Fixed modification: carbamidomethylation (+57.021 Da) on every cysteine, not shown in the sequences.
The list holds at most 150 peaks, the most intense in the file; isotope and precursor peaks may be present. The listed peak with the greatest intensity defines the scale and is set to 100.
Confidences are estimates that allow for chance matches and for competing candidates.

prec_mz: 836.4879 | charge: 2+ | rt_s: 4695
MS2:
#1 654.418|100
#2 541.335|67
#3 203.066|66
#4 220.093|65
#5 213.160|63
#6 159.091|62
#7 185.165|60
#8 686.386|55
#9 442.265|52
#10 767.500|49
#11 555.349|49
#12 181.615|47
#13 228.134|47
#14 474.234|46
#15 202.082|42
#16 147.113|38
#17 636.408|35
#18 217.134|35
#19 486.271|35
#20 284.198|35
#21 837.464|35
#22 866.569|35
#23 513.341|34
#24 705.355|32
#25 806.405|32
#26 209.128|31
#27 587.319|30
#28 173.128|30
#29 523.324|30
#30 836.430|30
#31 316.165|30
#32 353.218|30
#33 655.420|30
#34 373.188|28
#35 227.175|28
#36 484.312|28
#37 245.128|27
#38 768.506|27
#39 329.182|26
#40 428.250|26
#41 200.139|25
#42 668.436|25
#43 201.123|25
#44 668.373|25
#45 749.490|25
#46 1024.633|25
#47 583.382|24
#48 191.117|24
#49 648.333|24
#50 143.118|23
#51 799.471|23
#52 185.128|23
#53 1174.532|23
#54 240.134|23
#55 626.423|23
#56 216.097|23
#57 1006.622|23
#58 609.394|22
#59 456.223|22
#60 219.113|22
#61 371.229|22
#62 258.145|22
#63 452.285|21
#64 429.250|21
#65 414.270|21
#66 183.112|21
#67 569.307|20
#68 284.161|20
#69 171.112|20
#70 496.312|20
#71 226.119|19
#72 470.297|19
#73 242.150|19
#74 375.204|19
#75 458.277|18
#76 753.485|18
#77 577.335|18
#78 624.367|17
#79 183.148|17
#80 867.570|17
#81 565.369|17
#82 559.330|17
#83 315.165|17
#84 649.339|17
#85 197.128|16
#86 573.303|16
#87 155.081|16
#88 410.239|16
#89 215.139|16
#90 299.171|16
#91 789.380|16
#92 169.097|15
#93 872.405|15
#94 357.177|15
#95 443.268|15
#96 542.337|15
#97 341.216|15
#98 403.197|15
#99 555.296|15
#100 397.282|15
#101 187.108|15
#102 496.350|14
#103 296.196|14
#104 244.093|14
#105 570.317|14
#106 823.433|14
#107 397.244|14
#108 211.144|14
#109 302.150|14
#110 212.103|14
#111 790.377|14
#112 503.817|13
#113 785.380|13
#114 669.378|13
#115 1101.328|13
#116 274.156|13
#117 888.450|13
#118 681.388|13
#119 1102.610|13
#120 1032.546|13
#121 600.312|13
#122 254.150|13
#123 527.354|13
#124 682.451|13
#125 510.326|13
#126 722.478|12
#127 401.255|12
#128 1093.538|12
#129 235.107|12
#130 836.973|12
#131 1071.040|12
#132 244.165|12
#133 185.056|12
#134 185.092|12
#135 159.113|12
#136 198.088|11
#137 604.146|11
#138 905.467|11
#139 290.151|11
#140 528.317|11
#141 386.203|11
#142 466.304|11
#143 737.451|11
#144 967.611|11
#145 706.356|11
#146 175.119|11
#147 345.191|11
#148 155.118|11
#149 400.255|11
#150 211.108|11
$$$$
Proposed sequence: VLASGLLLVTGPFALNS, probability 0.99
Mods: none | Calculated mass: 1670.9607 Da | Mass error: +0.3 ppm | Share of listed intensity explained: 41% | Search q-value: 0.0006 | Specificity: one end was not made by the enzyme | Order not shown by the fragments: V1-L2, P12-L15, N16-S17
Fragment assignments:
m/z 220.09: y2
m/z 648.33: y6
m/z 705.36: y7
m/z 806.41: y8
m/z 905.47: y9
m/z 213.16: b2
m/z 284.20: b3
m/z 371.23: b4
m/z 428.25: b5
m/z 541.34: b6
m/z 654.42: b7
m/z 767.50: b8
m/z 866.57: b9
m/z 967.61: b10
m/z 1024.63: b11
m/z 202.08: y2-H2O
m/z 203.07: y2-NH3
m/z 315.17: y3-H2O
m/z 386.20: y4-H2O
m/z 789.38: y8-NH3
m/z 888.45: y9-NH3
m/z 353.22: b4-H2O
m/z 410.24: b5-H2O
m/z 523.32: b6-H2O
m/z 636.41: b7-H2O
m/z 749.49: b8-H2O
m/z 1006.62: b11-H2O
m/z 185.17: a2
m/z 400.26: a5
m/z 513.34: a6
m/z 626.42: a7
m/z 198.09: internal-ASG-H2O
m/z 216.10: internal-ASG
m/z 240.13: internal-SGL-H2O
m/z 258.15: internal-SGL
m/z 299.17: internal-ALN
m/z 302.15: internal-GPF
m/z 316.17: internal-PFA
m/z 329.18: internal-LASG
m/z 373.19: internal-GPFA
m/z 397.28: internal-GLLL
m/z 403.20: internal-TGPF
m/z 429.25: internal-PFAL
m/z 542.34: b6 iso1
m/z 649.34: y6 iso1
m/z 655.42: b7 iso1
m/z 706.36: y7 iso1
m/z 768.51: b8 iso1
m/z 790.38: y8-NH3 iso1
m/z 867.57: b9 iso1

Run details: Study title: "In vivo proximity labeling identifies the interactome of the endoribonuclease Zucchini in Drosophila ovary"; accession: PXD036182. The sample analysed here came from Drosophila melanogaster. Sample details: material: ovary; genotype: transgenic Zucchini-TurboID; treatment: bait: Zucchini-TurboID; extract: streptavidin-enriched biotinylated peptides. Digested with trypsin. Setup: Orbitrap Eclipse, HCD.